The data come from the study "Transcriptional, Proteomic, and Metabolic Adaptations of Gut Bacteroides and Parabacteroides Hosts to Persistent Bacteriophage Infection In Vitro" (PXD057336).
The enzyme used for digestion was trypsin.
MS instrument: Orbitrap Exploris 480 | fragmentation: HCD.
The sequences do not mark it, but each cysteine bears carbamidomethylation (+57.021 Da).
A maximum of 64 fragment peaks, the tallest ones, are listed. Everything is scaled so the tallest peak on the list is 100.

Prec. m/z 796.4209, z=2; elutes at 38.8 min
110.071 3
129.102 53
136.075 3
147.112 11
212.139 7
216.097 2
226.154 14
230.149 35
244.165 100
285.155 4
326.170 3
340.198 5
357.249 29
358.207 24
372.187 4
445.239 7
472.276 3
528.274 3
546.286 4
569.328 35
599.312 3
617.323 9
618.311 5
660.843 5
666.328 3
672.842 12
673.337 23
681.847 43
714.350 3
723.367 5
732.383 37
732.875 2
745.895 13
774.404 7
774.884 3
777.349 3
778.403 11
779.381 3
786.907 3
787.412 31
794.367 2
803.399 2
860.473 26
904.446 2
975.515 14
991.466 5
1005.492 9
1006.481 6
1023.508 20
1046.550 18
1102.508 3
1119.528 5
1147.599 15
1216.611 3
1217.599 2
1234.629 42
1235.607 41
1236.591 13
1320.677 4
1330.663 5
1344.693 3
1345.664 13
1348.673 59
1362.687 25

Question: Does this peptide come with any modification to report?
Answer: Modifications to report: none.

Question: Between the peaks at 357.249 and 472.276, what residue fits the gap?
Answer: Measured gap 115.027 versus residue mass 115.027: a match to aspartate (D).

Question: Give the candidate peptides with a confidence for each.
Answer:
1. TKQSTADKYPDLPK: 0.99

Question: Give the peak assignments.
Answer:
  129.102 y1-H2O
  136.075 immonium Y
  147.112 y1
  212.139 b2-H2O
  216.097 int(QS)
  226.154 y2-H2O
  230.149 b2
  244.165 y2
  326.170 int(PDL)
  340.198 b3-H2O
  357.249 y3
  358.207 b3
  445.239 b4
  472.276 y4
  528.274 b5-H2O
  546.286 b5
  569.328 y5
  599.312 b6-H2O
  617.323 b6
  666.328 b12-NH3²⁺
  672.842 y12-H2O²⁺
  673.337 y12-NH3²⁺
  681.847 y12²⁺
  723.367 b13²⁺
  745.895 y13²⁺
  787.412 parent-H2O²⁺
  975.515 y8
  1005.492 b9-H2O
  1006.481 b9-NH3
  1023.508 b9
  1046.550 y9
  1147.599 y10
  1216.611 y11-H2O
  1234.629 y11
  1320.677 a12
  1330.663 b12-H2O
  1345.664 y12-NH3
  1348.673 b12
  1362.687 y12

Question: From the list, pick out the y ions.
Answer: y1, y2, y3, y4, y5, y8, y9, y10, y11, y12 and y13.

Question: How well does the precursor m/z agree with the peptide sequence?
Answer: m/z calculated: 796.4199. Resulting error: +1.2 ppm.